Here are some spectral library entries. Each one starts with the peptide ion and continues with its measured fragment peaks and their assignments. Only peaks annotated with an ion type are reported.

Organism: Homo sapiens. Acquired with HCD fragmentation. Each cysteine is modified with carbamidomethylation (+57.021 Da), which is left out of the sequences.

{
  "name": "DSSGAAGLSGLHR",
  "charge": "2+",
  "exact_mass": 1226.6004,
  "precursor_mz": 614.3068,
  "peaks": [[110.071, 3, "H immonium"], [145.061, 5, "internal-SG"], [175.071, 10, "a2"], [175.119, 19, "y1"], [185.056, 4, "b2-H2O"], [198.087, 4, "internal-SGA-H2O"], [201.124, 5, "internal-LS"], [203.066, 10, "b2"], [216.098, 11, "internal-SGA"], [272.088, 12, "b3-H2O"], [287.135, 4, "internal-SGAA"], [303.132, 5, "internal-SSGA"], [312.177, 11, "y2"], [329.109, 15, "b4-H2O"], [347.120, 7, "b4"], [370.212, 6, "y7^2+"], [390.162, 5, "a5"], [400.144, 10, "b5-H2O"], [405.732, 8, "y8^2+"], [418.157, 18, "b5"], [425.262, 4, "y3"], [441.249, 4, "y9^2+"], [469.763, 10, "y10^2+"], [471.183, 6, "b6-H2O"], [482.284, 22, "y4"], [489.194, 7, "b6"], [504.272, 5, "y11-H2O^2+"], [513.281, 11, "y11^2+"], [528.206, 3, "b7-H2O"], [546.214, 5, "b7"], [556.796, 6, "y12^2+"], [569.316, 55, "y5"], [605.307, 7, "precursor-H2O^2+"], [682.401, 20, "y6"], [722.396, 3, "y7-NH3"], [739.420, 100, "y7"], [793.434, 4, "y8-NH3"], [810.457, 92, "y8"], [881.496, 16, "y9"], [938.517, 23, "y10"], [1025.542, 12, "y11"]]
}
Posterior probability: 99%

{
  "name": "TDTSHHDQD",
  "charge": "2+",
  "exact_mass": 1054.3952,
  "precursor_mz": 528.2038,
  "peaks": [[101.070, 15, "Q immonium"], [110.071, 26, "H immonium"], [134.044, 12, "y1"], [189.087, 78, "a2"], [217.081, 100, "b2"], [244.092, 23, "y2-H2O"], [245.077, 13, "y2-NH3"], [262.105, 8, "y2"], [360.101, 8, "y3-NH3"], [388.648, 13, "b7-H2O^2+"], [411.161, 16, "y7-H2O^2+"], [411.649, 10, "y7-NH3^2+"], [420.168, 16, "y7^2+"], [452.677, 9, "b8-H2O^2+"], [461.684, 23, "b8^2+"], [477.183, 8, "internal-SHHD"], [477.682, 19, "y8^2+"], [514.185, 55, "y4"], [519.195, 19, "precursor-H2O^2+"], [634.217, 11, "y5-NH3"], [651.244, 23, "y5"], [738.278, 42, "y6"], [794.303, 26, "b7"], [822.298, 13, "y7-NH3"], [839.326, 50, "y7"], [954.356, 29, "y8"]]
}
Posterior probability: 99%

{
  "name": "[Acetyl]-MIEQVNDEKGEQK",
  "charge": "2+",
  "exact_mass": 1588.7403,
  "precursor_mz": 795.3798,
  "peaks": [[129.103, 39, "y1-H2O"], [240.099, 42, "internal-EQ-H2O"], [243.136, 59, "internal-IE"], [257.161, 12, "y2-H2O"], [258.111, 13, "internal-EQ"], [258.146, 25, "y2-NH3"], [287.144, 85, "b2"], [371.194, 24, "internal-IEQ"], [416.186, 55, "b3"], [444.216, 11, "y4-NH3"], [461.238, 57, "y4"], [544.242, 16, "b4"], [578.785, 15, "y10-H2O^2+"], [589.332, 22, "y5"], [643.311, 38, "b5"], [718.374, 54, "y6"], [947.451, 100, "y8"], [1046.520, 60, "y9"], [1157.546, 20, "y10-NH3"], [1303.601, 14, "y11"]]
}
Posterior probability: 99%